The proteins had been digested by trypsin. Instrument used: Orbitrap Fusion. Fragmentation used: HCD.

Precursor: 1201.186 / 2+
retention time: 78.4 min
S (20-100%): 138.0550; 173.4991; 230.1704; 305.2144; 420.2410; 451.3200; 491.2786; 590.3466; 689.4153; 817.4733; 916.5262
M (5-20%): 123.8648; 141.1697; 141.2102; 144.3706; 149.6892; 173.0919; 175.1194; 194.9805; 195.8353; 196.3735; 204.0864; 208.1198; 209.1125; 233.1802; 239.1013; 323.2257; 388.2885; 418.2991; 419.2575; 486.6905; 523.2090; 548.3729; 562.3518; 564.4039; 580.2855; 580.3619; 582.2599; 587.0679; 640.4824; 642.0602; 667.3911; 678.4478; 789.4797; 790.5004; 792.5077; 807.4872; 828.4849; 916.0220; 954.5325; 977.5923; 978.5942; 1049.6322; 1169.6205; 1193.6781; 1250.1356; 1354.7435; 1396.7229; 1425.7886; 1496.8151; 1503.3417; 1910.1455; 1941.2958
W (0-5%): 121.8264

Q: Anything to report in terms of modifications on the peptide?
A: Yes, specifically a TMTpro tag on the N-terminus and a TMTpro tag on K17.

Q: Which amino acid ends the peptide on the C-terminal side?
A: Lysine, symbol K.

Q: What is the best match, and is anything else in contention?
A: (tmtpro)-DAVVQHSQLAAAVENLK(tmtpro)
Match confidence: 0.99

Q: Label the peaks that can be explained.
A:
305.21	tag ion
420.24	b1
451.32	y1
491.28	b2
562.35	a3
564.40	y2
590.35	b3
678.45	y3
689.42	b4
789.48	y4-H2O
807.49	y4
817.47	b5
954.53	b6
977.59	y6
978.59	y6 isotope
1169.62	b8

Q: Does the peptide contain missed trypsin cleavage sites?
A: None were missed.

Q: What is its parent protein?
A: Exocyst complex component 3 (Exoc3, Q62825), residues 111 to 127.

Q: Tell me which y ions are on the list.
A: y1, y2, y3, y4 and y6.

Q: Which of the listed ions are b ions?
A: b1, b2, b3, b4, b5, b6 and b8.